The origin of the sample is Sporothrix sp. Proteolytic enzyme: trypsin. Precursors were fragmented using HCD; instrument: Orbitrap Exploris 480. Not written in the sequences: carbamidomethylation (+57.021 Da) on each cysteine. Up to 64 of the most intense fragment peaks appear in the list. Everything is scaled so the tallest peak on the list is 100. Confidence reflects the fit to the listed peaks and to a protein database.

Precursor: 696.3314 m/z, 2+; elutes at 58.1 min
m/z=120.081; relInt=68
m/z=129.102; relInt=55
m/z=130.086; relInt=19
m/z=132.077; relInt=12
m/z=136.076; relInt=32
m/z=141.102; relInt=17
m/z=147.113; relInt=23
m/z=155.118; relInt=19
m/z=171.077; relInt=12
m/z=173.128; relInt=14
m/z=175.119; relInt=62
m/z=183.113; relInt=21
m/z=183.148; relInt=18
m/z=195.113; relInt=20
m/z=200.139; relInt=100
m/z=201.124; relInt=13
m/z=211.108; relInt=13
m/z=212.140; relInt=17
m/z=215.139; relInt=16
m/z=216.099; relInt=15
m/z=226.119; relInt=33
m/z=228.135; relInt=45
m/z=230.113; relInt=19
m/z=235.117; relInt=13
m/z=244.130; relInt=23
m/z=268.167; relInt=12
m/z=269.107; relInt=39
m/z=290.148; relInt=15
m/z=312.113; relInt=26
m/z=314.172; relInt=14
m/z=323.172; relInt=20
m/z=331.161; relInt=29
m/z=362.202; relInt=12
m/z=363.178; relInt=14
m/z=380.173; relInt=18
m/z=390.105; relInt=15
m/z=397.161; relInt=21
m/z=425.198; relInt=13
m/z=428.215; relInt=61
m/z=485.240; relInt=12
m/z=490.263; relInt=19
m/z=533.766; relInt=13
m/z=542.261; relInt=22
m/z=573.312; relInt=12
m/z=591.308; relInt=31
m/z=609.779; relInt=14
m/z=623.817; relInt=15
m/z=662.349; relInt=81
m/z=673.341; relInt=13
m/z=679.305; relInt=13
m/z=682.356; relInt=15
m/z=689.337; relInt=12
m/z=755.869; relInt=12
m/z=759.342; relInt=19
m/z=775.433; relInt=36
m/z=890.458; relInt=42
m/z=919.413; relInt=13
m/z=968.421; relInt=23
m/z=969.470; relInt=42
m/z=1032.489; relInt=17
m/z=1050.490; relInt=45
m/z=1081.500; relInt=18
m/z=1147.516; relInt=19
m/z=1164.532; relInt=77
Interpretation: NLNCDIATSLDR
Confidence: 99%
Elemental formula: C55H94N18O22S
Neutral mass: 1390.648 Da
Order not shown by the fragments: N1-L2, S9-L10
Ion assignments: 175.119 y1, 200.139 a2, 211.108 b2-NH3, 228.135 b2, 290.148 y2, 390.105 int(NCD), 490.263 y4, 591.308 y5, 662.349 y6, 775.433 y7, 890.458 y8, 1032.489 y9-H2O, 1050.490 y9, 1147.516 y10-NH3, 1164.532 y10